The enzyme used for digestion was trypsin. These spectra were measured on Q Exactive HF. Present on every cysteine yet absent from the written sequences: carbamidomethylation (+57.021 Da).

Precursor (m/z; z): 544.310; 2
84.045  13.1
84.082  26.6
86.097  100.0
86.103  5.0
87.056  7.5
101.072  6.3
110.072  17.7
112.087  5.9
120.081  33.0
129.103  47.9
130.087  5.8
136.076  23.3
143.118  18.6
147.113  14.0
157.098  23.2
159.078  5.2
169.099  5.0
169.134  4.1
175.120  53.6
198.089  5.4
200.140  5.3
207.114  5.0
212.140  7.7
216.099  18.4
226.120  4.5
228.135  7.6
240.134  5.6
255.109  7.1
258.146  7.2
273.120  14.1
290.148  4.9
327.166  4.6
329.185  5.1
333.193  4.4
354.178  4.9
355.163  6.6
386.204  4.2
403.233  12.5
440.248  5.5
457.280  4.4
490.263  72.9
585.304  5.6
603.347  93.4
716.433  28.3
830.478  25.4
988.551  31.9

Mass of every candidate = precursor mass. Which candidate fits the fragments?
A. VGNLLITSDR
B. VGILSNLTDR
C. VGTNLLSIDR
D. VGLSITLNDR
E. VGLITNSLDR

C (VGTNLLSIDR).

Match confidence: high, 99%
Peak assignments:
175.120	y1
290.148	y2
403.233	y3
490.263	y4
603.347	y5
716.433	y6
830.478	y7
988.551	y9
157.098	b2
258.146	b3
273.120	y2-NH3
386.204	y3-NH3
240.134	b3-H2O
354.178	b4-H2O
355.163	b4-NH3
129.103	a2
159.078	int(GT)
198.089	int(TN-H2O)
200.140	int(NL-CO)
216.099	int(TN)
228.135	int(NL)
329.185	int(TNL)
86.097	imm(L/I)
87.056	imm(N)
112.087	imm(R-NH3)